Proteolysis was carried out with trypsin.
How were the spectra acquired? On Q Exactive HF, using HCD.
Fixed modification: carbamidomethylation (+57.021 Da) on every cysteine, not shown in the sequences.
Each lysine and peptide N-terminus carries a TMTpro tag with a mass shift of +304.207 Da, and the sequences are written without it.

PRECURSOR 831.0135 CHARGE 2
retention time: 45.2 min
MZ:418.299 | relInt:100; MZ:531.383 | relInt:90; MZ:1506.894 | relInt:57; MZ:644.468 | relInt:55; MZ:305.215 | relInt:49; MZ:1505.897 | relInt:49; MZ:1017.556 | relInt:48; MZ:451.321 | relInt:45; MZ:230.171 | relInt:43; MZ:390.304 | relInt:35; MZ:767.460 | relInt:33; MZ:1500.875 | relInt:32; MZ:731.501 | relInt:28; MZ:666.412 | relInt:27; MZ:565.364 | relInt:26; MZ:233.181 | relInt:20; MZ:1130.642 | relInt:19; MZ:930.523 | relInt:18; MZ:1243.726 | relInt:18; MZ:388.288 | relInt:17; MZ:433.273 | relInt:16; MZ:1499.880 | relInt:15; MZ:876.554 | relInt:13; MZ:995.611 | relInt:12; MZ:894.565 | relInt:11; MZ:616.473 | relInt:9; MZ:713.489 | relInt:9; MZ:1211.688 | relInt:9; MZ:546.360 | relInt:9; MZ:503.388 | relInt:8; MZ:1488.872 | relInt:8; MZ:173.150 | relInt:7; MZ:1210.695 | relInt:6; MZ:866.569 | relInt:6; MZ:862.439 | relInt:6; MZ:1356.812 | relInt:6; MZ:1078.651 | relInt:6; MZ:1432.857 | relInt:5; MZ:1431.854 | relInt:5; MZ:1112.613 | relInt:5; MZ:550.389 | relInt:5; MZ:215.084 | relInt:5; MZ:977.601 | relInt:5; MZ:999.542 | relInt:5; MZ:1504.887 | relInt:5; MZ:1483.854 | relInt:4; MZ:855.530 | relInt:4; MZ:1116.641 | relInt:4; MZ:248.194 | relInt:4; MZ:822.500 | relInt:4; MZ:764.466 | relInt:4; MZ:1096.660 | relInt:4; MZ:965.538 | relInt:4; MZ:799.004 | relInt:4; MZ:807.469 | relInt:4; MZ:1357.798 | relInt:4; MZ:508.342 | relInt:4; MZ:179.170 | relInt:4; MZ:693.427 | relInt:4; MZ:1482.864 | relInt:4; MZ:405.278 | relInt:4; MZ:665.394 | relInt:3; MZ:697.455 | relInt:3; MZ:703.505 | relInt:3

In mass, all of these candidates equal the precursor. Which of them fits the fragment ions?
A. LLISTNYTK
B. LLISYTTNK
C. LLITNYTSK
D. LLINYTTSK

Choose B, LLISYTTNK.

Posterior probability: 0.99
Annotated peaks: 305.215 cleaved tag; 390.304 a1; 418.299 b1; 451.321 y1; 503.388 a2; 531.383 b2; 565.364 y2; 616.473 a3; 644.468 b3; 666.412 y3; 703.505 a4; 713.489 b4-H2O; 731.501 b4; 767.460 y4; 822.500 p-NH3++; 866.569 a5; 876.554 b5-H2O; 894.565 b5; 930.523 y5; 977.601 b6-H2O; 995.611 b6; 999.542 y6-H2O; 1017.556 y6; 1078.651 b7-H2O; 1096.660 b7; 1130.642 y7; 1210.695 b8; 1211.688 b8 isotope; 1243.726 y8